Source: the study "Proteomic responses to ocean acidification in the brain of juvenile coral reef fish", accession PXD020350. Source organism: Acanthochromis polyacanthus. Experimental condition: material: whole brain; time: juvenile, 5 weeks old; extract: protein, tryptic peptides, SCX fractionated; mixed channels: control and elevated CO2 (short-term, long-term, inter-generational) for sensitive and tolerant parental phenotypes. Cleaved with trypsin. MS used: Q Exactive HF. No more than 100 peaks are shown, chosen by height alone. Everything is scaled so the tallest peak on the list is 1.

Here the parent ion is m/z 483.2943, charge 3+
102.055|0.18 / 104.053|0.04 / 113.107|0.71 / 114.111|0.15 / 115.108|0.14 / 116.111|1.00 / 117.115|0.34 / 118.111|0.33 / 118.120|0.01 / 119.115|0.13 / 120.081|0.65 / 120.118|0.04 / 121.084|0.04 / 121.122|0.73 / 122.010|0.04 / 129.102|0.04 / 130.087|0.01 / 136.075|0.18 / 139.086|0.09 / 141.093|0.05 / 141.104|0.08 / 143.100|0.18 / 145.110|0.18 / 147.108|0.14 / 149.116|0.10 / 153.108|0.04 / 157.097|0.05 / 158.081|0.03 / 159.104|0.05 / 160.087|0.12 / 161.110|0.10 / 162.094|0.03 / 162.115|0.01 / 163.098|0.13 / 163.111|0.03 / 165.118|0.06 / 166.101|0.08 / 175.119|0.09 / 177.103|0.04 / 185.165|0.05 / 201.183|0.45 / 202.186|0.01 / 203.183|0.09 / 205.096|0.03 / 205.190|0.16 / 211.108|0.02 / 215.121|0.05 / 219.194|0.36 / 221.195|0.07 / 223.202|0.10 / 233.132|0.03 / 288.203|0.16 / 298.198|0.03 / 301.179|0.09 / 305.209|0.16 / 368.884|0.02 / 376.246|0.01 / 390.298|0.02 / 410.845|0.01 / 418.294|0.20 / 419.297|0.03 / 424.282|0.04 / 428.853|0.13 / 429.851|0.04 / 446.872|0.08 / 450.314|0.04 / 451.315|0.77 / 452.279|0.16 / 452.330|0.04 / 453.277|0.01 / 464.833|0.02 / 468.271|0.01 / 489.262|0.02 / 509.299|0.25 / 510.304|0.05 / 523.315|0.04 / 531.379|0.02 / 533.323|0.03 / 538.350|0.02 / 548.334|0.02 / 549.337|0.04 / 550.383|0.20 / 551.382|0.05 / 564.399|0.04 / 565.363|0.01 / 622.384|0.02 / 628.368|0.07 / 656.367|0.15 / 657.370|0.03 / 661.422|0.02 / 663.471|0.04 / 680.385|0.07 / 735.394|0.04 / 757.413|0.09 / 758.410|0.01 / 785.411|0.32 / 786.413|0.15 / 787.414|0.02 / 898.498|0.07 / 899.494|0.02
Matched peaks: 102.06 = immonium E, 113.11 = reporter ion, 114.11 = reporter ion, 115.11 = reporter ion, 116.11 = reporter ion, 117.12 = reporter ion, 118.11 = reporter ion, 118.12 = reporter ion, 119.12 = reporter ion, 120.12 = reporter ion, 121.12 = reporter ion, 305.21 = whole tag, 424.28 = a1, 451.32 = y1, 452.28 = b1, 509.30 = b2, 510.30 = b2 isotope, 550.38 = y2, 551.38 = y2 isotope, 628.37 = a3, 656.37 = b3, 657.37 = b3 isotope, 663.47 = y3, 757.41 = a4, 758.41 = a4 isotope, 785.41 = b4, 786.41 = b4 isotope, 787.41 = b4 2nd isotope, 898.50 = b5, 899.49 = b5 isotope
Assignment: (+304.21)-FGFELVK(+304.21) (99%)
Elemental formula: C56[13C]14H110N14[15N]2O16; Mass error: -5.9 ppm; Explained intensity: 54%; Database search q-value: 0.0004; Stretches of unproven order: none